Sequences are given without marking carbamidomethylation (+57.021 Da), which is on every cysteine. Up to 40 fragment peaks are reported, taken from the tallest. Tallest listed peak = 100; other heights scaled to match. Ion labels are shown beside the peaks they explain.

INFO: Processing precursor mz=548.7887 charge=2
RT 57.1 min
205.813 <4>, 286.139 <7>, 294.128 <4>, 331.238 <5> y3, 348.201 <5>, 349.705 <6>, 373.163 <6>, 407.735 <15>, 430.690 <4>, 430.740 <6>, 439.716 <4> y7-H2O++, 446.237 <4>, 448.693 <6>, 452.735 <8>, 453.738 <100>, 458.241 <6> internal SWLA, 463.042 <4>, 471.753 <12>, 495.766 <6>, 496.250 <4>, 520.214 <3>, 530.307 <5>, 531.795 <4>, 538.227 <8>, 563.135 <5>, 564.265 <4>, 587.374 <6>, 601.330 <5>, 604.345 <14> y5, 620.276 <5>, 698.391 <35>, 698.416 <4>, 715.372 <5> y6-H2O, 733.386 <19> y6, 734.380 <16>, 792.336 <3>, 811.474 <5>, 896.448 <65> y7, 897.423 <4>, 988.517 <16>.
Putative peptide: SLYESWLAK, 99%
Modified residues: none; Molecular formula: C52H77N11O15; Precursor error: +2.5 ppm; Intensity explained: 27%; Backbone bonds with an ion: 4 of 8; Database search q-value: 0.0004; Protein's organism: Bos taurus; Observed mass: 1095.563 Da; Order not shown by the fragments: S1-L2, S5-W6, L7-K9

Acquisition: The sample material stems from Bos taurus. Experimental condition: material: pool of 4 embryos; time: blastocyst. Protein cleavage by trypsin. Measured on timsTOF.